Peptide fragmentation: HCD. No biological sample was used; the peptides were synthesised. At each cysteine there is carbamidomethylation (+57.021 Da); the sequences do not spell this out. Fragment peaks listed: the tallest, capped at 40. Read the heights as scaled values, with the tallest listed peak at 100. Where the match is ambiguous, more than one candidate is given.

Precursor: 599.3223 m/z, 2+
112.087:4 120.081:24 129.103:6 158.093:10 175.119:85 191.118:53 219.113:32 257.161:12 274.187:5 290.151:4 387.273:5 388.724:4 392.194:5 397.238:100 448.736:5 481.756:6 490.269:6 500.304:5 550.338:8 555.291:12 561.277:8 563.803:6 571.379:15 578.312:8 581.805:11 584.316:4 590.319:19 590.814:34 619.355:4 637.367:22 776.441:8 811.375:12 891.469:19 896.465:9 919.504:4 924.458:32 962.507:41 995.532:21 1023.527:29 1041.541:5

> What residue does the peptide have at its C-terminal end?
Residue: arginine (R).

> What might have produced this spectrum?
AFADRSYLVR
Certainty: confident, 99%

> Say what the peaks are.
y1 +R 175.12
y2 +V 274.19
y3 +L 387.27
y4 +Y 550.34
y5 +S 637.37
y6++ +R 397.24
y8++ +AD 490.27
y9++ +F 563.80
b2 +AF 219.11
b3 +A 290.15
b5 +DR 561.28
b7 +SY 811.38
b8 +L 924.46
b9 +V 1023.53
y1-NH3 158.09
y2-NH3 257.16
y5-H2O 619.36
y6-NH3 776.44
y6-NH3++ 388.72
y7-NH3 891.47
y8-NH3 962.51
y8-NH3++ 481.76
y9-NH3++ 555.29
a2 191.12
a8 896.47
a9 995.53
precursor-H2O++ 590.32
precursor-NH3++ 590.81
R-NH3 immonium 112.09
F immonium 120.08

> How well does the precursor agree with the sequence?
The calculated value is m/z 599.3224, and the resulting error is -0.1 ppm.

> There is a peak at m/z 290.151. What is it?
It is b3 at m/z 290.151: the first 3 residues (AFA), charge 1+.

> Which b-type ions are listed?
b2, b3, b5, b7, b8 and b9.

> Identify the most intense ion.
For m/z 397.238, the assignment is y6++: the last 6 residues (RSYLVR), charge 2+.